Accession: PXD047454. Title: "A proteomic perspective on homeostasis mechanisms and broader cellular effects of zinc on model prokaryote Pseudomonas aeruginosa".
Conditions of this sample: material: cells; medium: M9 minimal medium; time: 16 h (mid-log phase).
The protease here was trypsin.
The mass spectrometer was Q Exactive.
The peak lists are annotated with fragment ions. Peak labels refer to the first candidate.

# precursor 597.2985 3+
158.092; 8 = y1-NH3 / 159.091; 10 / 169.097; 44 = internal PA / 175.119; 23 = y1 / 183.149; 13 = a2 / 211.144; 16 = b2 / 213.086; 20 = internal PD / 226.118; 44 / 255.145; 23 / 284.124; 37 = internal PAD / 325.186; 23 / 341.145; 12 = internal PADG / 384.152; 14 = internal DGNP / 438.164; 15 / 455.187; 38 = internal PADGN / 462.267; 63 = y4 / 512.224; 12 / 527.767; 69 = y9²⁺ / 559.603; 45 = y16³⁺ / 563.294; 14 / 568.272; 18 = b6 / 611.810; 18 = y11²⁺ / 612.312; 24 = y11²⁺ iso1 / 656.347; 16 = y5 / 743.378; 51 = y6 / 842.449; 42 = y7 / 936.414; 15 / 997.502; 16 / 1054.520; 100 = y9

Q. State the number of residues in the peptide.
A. 17 residues long.

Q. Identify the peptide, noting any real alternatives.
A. {"LPADGNPAPDVSH(+57.02)STVR": "90%"}